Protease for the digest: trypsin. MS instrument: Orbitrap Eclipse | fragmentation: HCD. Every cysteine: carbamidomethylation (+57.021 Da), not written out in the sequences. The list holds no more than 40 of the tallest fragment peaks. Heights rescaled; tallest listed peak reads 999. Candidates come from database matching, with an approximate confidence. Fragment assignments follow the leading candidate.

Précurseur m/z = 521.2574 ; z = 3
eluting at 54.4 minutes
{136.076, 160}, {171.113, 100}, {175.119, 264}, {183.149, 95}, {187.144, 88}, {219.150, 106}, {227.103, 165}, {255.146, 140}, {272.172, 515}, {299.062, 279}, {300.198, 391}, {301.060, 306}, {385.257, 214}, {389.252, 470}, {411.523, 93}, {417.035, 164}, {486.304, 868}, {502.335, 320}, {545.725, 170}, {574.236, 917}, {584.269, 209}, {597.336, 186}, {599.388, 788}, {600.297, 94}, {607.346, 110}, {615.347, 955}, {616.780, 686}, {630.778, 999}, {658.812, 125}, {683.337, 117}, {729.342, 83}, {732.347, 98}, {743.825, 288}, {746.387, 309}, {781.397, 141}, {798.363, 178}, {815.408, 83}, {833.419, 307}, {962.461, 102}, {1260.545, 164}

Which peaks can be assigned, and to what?
175.119 = y1, 272.172 = y2, 385.257 = y3, 486.304 = y4, 615.347 = y5, 746.387 = y6, 833.419 = y7, 962.461 = y8, 171.113 = b2, 600.297 = b7, 729.342 = b8, 255.146 = y2-17, 597.336 = y5-18, 815.408 = y7-18, 798.363 = b9-18

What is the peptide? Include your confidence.
LGSAAAEESMETLPR
Probability correct: 0.99

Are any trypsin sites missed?
No site was missed.

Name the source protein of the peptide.
Nucleolar RNA helicase 2 (LOC100774208, A0A8C2MB35), residues 11 to 25.

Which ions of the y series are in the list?
y1, y2, y3, y4, y5, y6, y7 and y8.